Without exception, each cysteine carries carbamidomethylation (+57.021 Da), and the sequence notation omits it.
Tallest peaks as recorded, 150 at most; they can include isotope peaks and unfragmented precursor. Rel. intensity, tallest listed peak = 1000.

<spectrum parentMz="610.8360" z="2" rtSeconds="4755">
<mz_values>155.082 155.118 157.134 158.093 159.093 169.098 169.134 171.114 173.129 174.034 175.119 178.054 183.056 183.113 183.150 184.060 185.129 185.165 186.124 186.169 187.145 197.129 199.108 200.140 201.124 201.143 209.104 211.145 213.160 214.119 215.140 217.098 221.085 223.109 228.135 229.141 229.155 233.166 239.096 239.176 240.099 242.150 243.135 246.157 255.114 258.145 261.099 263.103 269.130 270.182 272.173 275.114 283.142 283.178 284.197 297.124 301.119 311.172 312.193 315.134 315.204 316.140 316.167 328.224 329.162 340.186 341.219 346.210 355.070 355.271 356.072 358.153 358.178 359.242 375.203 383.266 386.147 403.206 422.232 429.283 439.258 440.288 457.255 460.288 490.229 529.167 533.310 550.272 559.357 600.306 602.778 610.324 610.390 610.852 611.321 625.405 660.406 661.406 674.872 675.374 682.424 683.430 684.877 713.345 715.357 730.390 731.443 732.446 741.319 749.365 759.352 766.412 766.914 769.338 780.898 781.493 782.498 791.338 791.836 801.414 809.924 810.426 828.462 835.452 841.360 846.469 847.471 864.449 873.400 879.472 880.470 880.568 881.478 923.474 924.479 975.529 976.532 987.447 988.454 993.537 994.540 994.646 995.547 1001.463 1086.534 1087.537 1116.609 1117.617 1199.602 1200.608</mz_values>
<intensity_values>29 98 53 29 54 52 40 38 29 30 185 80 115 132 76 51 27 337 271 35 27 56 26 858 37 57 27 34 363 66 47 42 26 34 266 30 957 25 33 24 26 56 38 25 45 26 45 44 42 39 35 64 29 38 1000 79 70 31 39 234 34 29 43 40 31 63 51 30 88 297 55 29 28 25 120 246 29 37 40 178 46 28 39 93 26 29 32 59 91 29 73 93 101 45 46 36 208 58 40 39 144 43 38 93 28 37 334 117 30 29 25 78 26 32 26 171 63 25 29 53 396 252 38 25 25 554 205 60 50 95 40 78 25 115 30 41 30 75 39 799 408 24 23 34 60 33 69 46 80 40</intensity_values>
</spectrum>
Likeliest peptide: NLFDATVTIAR
Estimated confidence: almost certain, 99%
Chemical formula: C54H89N15O17 | Theoretical neutral mass: 1219.6561 Da | Mass error: +1.1 ppm | Matched intensity: 31% | Cleavages seen: 9 of 10 | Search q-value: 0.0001
Annotated peaks:
| m/z | ion |
|---|---|
| 158.093 | y1-17 |
| 175.119 | y1 |
| 200.140 | a2 |
| 201.143 | a2 isotope |
| 228.135 | b2 |
| 246.157 | y2 |
| 358.178 | b3-17 |
| 359.242 | y3 |
| 375.203 | b3 |
| 460.288 | y4 |
| 490.229 | b4 |
| 559.357 | y5 |
| 660.406 | y6 |
| 661.406 | y6 isotope |
| 731.443 | y7 |
| 732.446 | y7 isotope |
| 828.462 | y8-18 |
| 846.469 | y8 |
| 847.471 | y8 isotope |
| 993.537 | y9 |
| 994.540 | y9 isotope |
| 995.547 | y9 2nd isotope |

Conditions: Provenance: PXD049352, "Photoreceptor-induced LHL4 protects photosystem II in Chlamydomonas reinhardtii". Sample species: Chlamydomonas reinhardtii. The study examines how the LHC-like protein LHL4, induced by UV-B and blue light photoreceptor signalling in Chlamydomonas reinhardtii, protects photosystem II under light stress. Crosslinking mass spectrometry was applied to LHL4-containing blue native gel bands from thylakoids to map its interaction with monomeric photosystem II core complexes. Cleaved with trypsin. Mass spectrometer: Orbitrap Exploris 480.